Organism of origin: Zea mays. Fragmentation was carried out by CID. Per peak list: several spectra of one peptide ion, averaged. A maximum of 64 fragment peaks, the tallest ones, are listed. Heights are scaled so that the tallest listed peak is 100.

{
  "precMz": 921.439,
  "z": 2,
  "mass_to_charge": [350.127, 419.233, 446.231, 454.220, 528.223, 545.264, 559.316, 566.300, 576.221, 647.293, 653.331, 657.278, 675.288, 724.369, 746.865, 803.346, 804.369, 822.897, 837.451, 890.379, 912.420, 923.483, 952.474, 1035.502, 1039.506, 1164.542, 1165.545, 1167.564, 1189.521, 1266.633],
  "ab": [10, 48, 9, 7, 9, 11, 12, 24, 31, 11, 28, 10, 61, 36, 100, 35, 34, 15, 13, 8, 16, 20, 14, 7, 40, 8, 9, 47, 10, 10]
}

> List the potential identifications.
FSDPEVQSDIASFPFR, firm

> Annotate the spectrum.
b3 = 350.127, y3 = 419.233, PEVQ internal = 454.220, y4 = 566.300, b5 = 576.221, a6 = 647.293, y5 = 653.331, b6-H2O = 657.278, b6 = 675.288, y6 = 724.369, y13++ = 746.865, b7 = 803.346, y7 = 837.451, b8 = 890.379, p-H2O++ = 912.420, y8 = 952.474, y9 = 1039.506, y10 = 1167.564, b11 = 1189.521, y11 = 1266.633

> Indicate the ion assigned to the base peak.
m/z 746.865, ion y13++, the last 13 residues (PEVQSDIASFPFR), charge 2+.

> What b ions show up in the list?
b3, b5, b6, b7, b8 and b11.

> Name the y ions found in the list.
y3, y4, y5, y6, y7, y8, y9, y10, y11 and y13.

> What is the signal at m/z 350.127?
Ion b3 is the peak at m/z 350.127: the first 3 residues (FSD), charge 1+.